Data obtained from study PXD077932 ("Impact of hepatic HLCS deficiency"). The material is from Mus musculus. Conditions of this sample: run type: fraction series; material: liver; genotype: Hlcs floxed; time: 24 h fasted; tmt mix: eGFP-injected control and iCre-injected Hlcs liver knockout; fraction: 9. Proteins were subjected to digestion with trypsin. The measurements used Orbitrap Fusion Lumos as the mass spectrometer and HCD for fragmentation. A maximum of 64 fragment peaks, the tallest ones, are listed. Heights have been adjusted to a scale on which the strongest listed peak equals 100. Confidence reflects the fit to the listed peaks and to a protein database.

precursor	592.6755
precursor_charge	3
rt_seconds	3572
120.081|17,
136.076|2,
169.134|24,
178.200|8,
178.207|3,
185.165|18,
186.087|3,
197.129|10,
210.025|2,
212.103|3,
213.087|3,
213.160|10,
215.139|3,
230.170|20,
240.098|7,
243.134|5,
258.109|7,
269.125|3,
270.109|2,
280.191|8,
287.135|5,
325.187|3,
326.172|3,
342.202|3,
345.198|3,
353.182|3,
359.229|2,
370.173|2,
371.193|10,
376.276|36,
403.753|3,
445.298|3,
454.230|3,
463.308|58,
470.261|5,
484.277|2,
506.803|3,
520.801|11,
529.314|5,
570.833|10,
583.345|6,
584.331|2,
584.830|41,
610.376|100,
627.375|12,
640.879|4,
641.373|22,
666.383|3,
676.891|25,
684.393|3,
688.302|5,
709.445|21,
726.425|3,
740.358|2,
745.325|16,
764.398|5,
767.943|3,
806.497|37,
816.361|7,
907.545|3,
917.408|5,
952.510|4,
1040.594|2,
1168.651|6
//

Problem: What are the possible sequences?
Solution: VLEQLTGQTPVFSK[TMT6plex] (prob. 99%)

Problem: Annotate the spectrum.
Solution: y1+ 376.28; y2+ 463.31; y3+ 610.38; y4+ 709.45; y5+ 806.50; y5++ 403.75; y6+ 907.55; b2+ 213.16; b3+ 342.20; b4+ 470.26; b5+ 583.35; b6+ 684.39; y2-H2O+ 445.30; b6-H2O+ 666.38; b9-H2O+ 952.51; a2+ 185.17; internal PV-CO 169.13; internal GQ 186.09; internal PV 197.13; internal LT 215.14; internal EQ-H2O 240.10; internal LE 243.13; internal EQ 258.11; internal TGQ-H2O 269.13; internal TGQ 287.14; internal LEQ-H2O 353.18; internal LEQ 371.19; internal LEQL 484.28; imm. F 120.08; whole tag 230.17